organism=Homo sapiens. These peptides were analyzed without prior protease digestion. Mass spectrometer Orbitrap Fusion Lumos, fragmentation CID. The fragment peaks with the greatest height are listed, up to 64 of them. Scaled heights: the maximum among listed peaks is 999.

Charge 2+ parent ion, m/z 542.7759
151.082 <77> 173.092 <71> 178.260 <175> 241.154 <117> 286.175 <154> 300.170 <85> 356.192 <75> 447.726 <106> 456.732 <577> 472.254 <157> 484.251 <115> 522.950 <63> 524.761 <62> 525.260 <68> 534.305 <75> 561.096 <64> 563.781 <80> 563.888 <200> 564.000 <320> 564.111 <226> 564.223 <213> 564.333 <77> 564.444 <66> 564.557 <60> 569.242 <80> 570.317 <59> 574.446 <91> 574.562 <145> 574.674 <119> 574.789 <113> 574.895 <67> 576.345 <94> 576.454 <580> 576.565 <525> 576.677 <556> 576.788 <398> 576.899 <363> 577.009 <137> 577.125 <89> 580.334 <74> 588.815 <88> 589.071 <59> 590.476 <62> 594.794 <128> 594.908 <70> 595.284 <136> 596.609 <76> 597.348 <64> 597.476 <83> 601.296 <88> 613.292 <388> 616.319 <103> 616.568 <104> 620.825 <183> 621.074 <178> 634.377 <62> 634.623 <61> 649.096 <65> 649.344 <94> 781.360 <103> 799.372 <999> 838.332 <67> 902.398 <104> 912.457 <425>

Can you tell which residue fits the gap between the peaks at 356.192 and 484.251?
The two peaks differ by 128.059; this matches glutamine (Q), residue mass 128.059.

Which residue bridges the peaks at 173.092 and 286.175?
The difference is 113.083, which corresponds to leucine or isoleucine (L/I), residue mass 113.084.

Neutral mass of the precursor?
Evaluating 2 × (m/z − 1.00728) gives 1083.537 Da.

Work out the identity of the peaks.
799.37 → y(6)
456.73 → y(7)^2
912.46 → y(7)
613.29 → y(5)
472.25 → b(4)
286.18 → b(3)
595.28 → y(5)-H2O
484.25 → y(4)
447.73 → y(7)-H2O^2
781.36 → y(6)-H2O
601.30 → b(5)
356.19 → y(3)
173.09 → b(2)

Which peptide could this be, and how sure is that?
TAIWEQHTV [almost certain]